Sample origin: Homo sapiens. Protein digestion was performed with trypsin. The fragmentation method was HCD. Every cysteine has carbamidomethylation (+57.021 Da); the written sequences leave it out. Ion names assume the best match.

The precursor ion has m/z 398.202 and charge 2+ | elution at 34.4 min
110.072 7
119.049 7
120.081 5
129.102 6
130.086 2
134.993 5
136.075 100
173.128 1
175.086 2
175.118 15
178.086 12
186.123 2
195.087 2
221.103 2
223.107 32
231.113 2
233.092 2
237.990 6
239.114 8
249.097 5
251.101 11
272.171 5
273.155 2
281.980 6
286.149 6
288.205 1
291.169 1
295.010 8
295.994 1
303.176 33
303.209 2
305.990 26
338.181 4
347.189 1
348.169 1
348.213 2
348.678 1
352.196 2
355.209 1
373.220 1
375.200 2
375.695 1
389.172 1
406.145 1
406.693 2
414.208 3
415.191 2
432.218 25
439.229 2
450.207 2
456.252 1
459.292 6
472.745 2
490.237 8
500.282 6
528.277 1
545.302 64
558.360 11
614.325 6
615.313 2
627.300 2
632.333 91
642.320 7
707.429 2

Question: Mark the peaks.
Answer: immonium Y = 136.08 | y5 = 632.33 | y4 = 545.30 | y2 = 303.18 | a2 = 223.11 | y3 = 432.22 | y1 = 175.12 | b2 = 251.10 | y2-NH3 = 286.15 | y5-H2O = 614.33 | y3-H2O = 414.21 | y3-NH3 = 415.19 | y5-NH3 = 615.31 | y4++ = 273.16 | b2-H2O = 233.09 | y4-NH3 = 528.28

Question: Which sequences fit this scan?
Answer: YSLEQR - confident, 99%

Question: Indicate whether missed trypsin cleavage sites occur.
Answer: No.